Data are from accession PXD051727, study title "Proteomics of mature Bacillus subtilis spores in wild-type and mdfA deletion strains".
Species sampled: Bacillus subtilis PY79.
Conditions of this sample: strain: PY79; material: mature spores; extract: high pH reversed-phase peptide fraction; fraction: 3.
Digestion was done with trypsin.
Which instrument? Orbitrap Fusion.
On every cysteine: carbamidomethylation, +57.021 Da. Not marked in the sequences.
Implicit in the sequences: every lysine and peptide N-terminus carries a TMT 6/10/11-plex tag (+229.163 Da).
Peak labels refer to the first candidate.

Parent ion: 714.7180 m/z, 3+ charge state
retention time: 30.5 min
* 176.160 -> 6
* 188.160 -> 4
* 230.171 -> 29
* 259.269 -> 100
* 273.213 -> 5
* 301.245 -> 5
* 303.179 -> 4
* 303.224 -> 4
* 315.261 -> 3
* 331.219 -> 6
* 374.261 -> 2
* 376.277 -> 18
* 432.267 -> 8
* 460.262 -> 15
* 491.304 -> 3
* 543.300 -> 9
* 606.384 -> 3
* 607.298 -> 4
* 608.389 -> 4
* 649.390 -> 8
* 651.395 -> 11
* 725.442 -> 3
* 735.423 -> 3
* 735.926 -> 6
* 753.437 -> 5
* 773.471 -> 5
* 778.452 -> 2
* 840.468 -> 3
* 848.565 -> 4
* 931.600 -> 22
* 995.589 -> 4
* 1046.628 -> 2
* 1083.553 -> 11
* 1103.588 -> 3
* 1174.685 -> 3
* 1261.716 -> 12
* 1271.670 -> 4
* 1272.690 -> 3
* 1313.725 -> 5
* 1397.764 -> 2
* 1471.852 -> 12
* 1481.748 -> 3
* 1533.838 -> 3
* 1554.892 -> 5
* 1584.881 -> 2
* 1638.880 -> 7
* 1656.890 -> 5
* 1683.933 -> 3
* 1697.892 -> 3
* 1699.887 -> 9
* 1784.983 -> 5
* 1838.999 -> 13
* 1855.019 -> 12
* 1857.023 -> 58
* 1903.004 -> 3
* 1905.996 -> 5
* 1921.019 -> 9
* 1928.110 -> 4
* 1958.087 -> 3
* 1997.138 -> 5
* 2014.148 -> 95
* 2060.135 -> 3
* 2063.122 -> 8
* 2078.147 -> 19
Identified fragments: [(376.277, "y1 +K"), (491.304, "y2 +D"), (848.565, "y3 +K"), (331.219, "b1 +T"), (460.262, "b2 +E"), (607.298, "b3 +M(ox)"), (931.600, "y4-CH4SO"), (1046.628, "y5-CH4SO"), (1174.685, "y6-CH4SO"), (1261.716, "y7-CH4SO"), (1471.852, "y9-CH4SO"), (543.300, "b3-CH4SO"), (753.437, "b5-CH4SO"), (840.468, "b6-CH4SO"), (1083.553, "b8-CH4SO"), (303.224, "a1"), (432.267, "a2"), (230.171, "cleaved tag")]
Match: TEM(ox)PISQDM(ox)KDK (0.90)
Mods: oxidation on M3 and oxidation on M9 | Chemical formula: C82[13C]12H159N18[15N]3O30S2 | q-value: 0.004 | Protein's organism: Bacillus subtilis | Precursor neutral mass: 2141.132 Da